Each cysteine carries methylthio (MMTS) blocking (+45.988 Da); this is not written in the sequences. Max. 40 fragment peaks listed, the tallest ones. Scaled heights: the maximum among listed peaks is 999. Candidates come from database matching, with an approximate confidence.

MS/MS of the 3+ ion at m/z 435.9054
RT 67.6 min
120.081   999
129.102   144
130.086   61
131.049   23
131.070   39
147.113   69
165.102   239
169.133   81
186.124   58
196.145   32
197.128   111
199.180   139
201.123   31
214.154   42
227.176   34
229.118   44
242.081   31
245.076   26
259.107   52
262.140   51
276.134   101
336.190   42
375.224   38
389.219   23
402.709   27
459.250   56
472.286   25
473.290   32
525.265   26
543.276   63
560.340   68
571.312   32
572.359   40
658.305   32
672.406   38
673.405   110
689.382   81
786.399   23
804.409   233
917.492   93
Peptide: FQLLDEGKLDK, almost certain, 99%
Elemental formula: C59H96N14O19; Error: -2.5 ppm; Bond coverage: 8 of 10; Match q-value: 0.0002; Species: Marchantia polymorpha; Neutral mass: 1304.694 Da; Specificity: one end was not made by the enzyme; Order not shown by the fragments: F1-Q2, G7-K8
What each peak is:
m/z 147.11: y(1)
m/z 262.14: y(2)
m/z 375.22: y(3)
m/z 560.34: y(5)
m/z 689.38: y(6)
m/z 804.41: y(7)
m/z 402.71: y(7) 2+
m/z 917.49: y(8)
m/z 459.25: y(8) 2+
m/z 276.13: b(2)
m/z 389.22: b(3)
m/z 129.10: y(1)-H2O
m/z 130.09: y(1)-NH3
m/z 336.19: y(6)-H2O 2+
m/z 786.40: y(7)-H2O
m/z 571.31: y(10)-NH3 2+
m/z 259.11: b(2)-NH3
m/z 186.12: GK internal
m/z 199.18: LL-CO internal
m/z 201.12: LD-CO internal
m/z 227.18: LL internal
m/z 229.12: LD internal
m/z 245.08: DE internal
m/z 120.08: Imm-F

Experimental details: Taxonomy: Marchantia polymorpha. Peptides were produced with trypsin as the protease. These are HCD spectra acquired on Orbitrap Exploris 480.